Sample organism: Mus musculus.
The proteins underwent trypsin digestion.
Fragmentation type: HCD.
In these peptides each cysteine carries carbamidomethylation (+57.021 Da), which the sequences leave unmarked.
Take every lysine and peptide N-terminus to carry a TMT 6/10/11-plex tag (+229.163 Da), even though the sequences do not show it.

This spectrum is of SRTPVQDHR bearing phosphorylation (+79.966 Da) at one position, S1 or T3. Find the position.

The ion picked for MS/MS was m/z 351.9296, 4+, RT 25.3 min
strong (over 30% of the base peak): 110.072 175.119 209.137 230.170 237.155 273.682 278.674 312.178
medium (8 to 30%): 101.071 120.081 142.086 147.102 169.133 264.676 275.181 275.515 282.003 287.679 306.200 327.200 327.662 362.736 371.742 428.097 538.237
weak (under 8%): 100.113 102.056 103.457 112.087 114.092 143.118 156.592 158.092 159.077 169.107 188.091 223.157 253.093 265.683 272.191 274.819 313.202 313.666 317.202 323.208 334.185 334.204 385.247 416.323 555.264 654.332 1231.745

The modification must be on T3, not on S1, to fit b2++ at 237.155 and b1 at 317.202. The position is T3, as in SRT[Phospho]PVQDHR.

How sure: 0.99
Identified fragments:
mz,ion
101.071,immonium Q
110.072,immonium H
112.087,immonium R-NH3
156.592,y2++
158.092,y1-NH3
175.119,y1
230.170,intact tag
237.155,b2++
253.093,DH internal
278.674,b3-H3PO4++
312.178,y2
317.202,b1
327.200,b4-H3PO4++
327.662,b3++
538.237,y4-NH3
555.264,y4
654.332,y5